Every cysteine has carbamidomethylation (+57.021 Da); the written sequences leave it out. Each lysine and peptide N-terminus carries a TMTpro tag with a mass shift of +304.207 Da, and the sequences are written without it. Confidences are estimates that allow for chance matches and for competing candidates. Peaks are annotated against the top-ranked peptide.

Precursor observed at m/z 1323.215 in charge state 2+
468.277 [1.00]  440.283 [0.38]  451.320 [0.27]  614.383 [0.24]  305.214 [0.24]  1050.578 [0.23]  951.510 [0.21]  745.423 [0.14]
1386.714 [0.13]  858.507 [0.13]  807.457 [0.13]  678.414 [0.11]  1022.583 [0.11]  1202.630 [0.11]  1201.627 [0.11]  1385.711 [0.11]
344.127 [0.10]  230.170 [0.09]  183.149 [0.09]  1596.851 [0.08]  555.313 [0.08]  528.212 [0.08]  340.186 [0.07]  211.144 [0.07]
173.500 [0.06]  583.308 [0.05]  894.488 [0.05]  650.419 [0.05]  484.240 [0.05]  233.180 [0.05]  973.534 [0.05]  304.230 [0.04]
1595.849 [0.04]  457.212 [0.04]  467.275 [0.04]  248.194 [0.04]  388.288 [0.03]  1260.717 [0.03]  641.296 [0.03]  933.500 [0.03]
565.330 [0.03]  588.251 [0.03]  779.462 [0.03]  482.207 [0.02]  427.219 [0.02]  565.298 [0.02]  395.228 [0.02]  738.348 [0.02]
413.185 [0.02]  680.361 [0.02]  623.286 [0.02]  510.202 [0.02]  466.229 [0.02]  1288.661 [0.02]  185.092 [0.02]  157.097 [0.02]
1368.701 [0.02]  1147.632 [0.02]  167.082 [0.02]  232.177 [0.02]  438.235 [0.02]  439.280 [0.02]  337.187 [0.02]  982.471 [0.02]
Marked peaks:
y_1+: 451.320
y_2+: 614.383
y_3+: 745.423
y_4+: 858.507
y_5+: 973.534
y_7+: 1201.627
y_8+: 1288.661
y_9+: 1385.711
y_11+: 1595.849
b_1+: 468.277
b_2+: 565.330
b_3+: 678.414
b_4+: 807.457
b_5+: 894.488
b_6+: 951.510
b_7+: 1050.578
b_8+: 1147.632
b_9+: 1260.717
b_6-H2O+: 933.500
a_1+: 440.283
a_3+: 650.419
a_4+: 779.462
a_7+: 1022.583
int(GV): 157.097
int(PS-H2O): 167.082
int(PL-CO): 183.149
int(PS): 185.092
int(PL): 211.144
int(PLE): 340.186
int(PMD): 344.127
int(PLPS): 395.228
int(PSPM): 413.185
int(PLES): 427.219
int(PMDL): 457.212
int(PLESG): 484.240
int(PSPMD): 528.212
int(PLESGV): 583.308
int(PMDLM): 588.251
int(PSPMDL): 641.296
tag ion: 305.214
y_7+ iso1: 1202.630
y_9+ iso1: 1386.714
y_11+ iso1: 1596.851
Top candidate: YPLESGVPLPSPMDLMYK
Certainty: near certain, 99%
PTMs: only the fixed ones | Calculated mass: 2644.4142 Da | Explained intensity: 88% | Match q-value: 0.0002 | From protein: 1-phosphatidylinositol 4,5-bisphosphate phosphodiesterase beta-1 (Plcb1, P10687) | Measured neutral mass: 2644.415 Da | Residues whose order the peaks leave open: P12-M13

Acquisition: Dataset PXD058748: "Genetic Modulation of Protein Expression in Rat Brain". In terms of species, the sample is from Rattus norvegicus. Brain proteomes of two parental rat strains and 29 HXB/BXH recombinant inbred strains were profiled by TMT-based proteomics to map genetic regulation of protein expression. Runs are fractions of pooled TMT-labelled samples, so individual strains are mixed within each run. Conditions of this sample: material: whole brain. Proteins were proteolysed with trypsin. The spectra come from Orbitrap Fusion, and fragmentation was by HCD.